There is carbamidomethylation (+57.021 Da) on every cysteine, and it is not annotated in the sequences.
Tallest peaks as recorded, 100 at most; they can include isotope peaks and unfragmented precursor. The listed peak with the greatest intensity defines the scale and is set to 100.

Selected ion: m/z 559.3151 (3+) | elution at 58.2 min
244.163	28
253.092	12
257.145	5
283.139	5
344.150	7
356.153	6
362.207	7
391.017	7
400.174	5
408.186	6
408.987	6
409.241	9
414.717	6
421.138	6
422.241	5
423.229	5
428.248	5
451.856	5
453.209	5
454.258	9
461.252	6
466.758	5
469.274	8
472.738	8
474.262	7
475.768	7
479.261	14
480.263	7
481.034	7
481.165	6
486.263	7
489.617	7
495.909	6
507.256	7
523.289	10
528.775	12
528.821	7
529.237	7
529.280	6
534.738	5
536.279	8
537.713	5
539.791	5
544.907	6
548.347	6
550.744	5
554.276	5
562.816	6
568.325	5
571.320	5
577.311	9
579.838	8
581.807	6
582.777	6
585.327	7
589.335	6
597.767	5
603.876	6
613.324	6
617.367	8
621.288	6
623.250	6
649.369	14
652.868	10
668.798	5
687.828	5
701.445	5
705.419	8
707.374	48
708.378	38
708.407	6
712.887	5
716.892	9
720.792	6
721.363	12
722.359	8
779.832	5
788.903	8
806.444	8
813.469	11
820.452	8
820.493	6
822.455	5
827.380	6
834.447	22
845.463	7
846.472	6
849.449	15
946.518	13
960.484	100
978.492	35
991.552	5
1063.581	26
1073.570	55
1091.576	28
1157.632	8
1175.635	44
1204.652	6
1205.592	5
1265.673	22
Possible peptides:
#1 EKGQGLLHDLILDPK	very strong, 99%
Formula: C75H126N20O23; Precursor error: -4.2 ppm; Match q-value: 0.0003; Measured neutral mass: 1674.923 Da; Residues the ladder does not order: E1-Q4, G5-L6, L12-D13, P14-K15
Marked peaks:
mz,ion
244.163,y2+
423.229,b8-H2O++
454.258,y4-H2O+
466.758,y8-H2O++
475.768,y8++
479.261,internal-LLHD
480.263,internal-LLHD isotope
568.325,y5-NH3+
579.838,y10-H2O++
585.327,a6+
613.324,b6+
617.367,y11++
708.407,b7-H2O+
716.892,b13++
813.469,y7+
845.463,b8-H2O+
846.472,b8-H2O+ isotope
960.484,b9-H2O+
978.492,b9+
1063.581,a10+
1073.570,b10-H2O+
1091.576,b10+
1204.652,b11+

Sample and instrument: The digestion used trypsin. Instrument: timsTOF Pro.